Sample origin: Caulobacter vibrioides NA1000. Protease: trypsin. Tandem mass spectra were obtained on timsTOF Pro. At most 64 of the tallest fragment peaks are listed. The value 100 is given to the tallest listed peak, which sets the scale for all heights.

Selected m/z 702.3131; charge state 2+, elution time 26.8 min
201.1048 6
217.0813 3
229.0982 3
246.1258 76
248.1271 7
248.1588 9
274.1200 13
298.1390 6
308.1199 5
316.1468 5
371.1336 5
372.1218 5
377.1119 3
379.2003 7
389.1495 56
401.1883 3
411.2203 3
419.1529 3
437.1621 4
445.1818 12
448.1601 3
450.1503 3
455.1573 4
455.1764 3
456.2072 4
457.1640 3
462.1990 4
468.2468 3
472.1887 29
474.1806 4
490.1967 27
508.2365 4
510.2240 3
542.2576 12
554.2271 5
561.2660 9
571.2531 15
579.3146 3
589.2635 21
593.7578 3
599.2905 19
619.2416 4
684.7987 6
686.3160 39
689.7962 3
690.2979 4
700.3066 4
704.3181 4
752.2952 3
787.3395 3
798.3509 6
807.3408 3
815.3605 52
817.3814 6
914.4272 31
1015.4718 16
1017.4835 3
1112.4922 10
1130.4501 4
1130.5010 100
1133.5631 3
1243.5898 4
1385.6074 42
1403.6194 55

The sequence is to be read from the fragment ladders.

Precursor m/z = 702.3131, charge = 2+, neutral mass = 1402.612 Da.

y fragments, read from the C-terminus, starting with one water and one proton (19.018):
y2 248.1588: +229.1410 = a gap (could be K + T, in either order)
y3 379.2003: +131.0415 = M
y4 542.2576: +163.0573 = Y
y5 599.2905: +57.0329 = G
y6 686.3160: +87.0255 = S
y7 815.3605: +129.0445 = E
y8 914.4272: +99.0667 = V
y9 1015.4718: +101.0446 = T
y10 1130.5010: +115.0292 = D
y11 1243.5898: +113.0888 = L/I
Last y -> MH+ (whole peptide): 160.03 = C(+57.02)

Beginning at a proton (1.007), read the b ions from the N-terminus:
b2 274.1200: +273.1127 = a gap (could be C(+57.02) + L/I, or S + W, in either order)
b3 389.1495: +115.0295 = D
b4 490.1967: +101.0472 = T
b5 589.2635: +99.0668 = V

These steps get as far as C(+57.02)LDTVESGYM<229.1410>, leaving the gaps open. Mass does not tell L from I, so L stands for either.

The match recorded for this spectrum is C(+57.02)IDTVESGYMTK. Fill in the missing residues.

229.1410 Da is TK, whose residues add up to 229.143.
Peptide mass: 1402.611 Da (calculated).

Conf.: 0.99
Fragment assignments:
217.0813	DT internal
246.1258	a2+
248.1588	y2+
274.1200	b2+
298.1390	DTV-H2O internal
316.1468	DTV internal
371.1336	b3-H2O+
379.2003	y3+
389.1495	b3+
462.1990	a4+
472.1887	b4-H2O+
490.1967	b4+
508.2365	y9++
542.2576	y4+
561.2660	a5+
571.2531	b5-H2O+
589.2635	b5+
599.2905	y5+
686.3160	y6+
700.3066	b6-H2O+
787.3395	b7-H2O+
815.3605	y7+
914.4272	y8+
1015.4718	y9+
1112.4922	y10-H2O+
1130.5010	y10+
1243.5898	y11+
1403.6194	precursor+